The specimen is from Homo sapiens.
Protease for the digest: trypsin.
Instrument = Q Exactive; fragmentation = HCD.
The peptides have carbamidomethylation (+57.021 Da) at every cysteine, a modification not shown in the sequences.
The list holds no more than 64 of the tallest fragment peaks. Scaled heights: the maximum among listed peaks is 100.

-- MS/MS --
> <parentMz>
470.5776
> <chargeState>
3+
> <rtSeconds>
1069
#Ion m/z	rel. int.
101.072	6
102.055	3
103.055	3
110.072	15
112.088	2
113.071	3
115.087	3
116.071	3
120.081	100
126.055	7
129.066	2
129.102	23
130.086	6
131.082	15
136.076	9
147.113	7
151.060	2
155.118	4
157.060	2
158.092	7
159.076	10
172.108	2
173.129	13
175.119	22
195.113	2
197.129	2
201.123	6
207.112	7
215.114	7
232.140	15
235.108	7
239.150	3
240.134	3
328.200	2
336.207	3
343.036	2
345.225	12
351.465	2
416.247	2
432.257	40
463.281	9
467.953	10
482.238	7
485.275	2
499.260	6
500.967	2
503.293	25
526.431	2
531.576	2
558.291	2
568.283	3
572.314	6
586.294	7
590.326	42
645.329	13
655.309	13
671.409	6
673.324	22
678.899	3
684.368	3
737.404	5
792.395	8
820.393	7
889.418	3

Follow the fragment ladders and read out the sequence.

With m/z 470.5776 and charge 3+, the precursor has a neutral mass of 1408.711 Da.

y fragments, read from the C-terminus, starting with one water and one proton (19.018):
y1 175.119: +156.101 = R
y2 232.140: +57.021 = G
y3 345.225: +113.085 = L/I
y4 432.257: +87.032 = S
y5 503.293: +71.036 = A
y6 590.326: +87.033 = S
Subtract the last y ion from the whole peptide (MH+): 819.39 = unidentified residues

b-ion series, N-terminus onward, starting at 1.007 (a proton):
b? 499.260: +498.253 = unidentified residues
b? 586.294: +87.034 = S
b? 673.324: +87.030 = S
b? 820.393: +147.069 = F

Putting the steps together: <498.253>SSFSASLGR. This is not a full sequence. I and L are not distinguished.

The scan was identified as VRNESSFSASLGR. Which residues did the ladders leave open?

498.253: VRNE, 498.255 by calculation
The peptide's calculated mass is 1408.706 Da.

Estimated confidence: confident
Annotation: y1 (175.12), y2 (232.14), y3 (345.23), y4 (432.26), y5 (503.29), y6 (590.33), b4 (499.26), b5 (586.29), b6 (673.32), b7 (820.39), y1-NH3 (158.09), y2-NH3 (215.11), y3-NH3 (328.20), y6-H2O (572.31), b2-NH3 (239.15), b2-NH3(2+) (120.08), b4-NH3 (482.24), b5-H2O (568.28), b8-H2O (889.42), a6 (645.33), a7 (792.40), int(SA-CO) (131.08), int(SA) (159.08), int(SL-CO) (173.13), int(SL) (201.12), int(SF-CO) (207.11), int(SF) (235.11), imm(E) (102.06), imm(R-NH3) (112.09)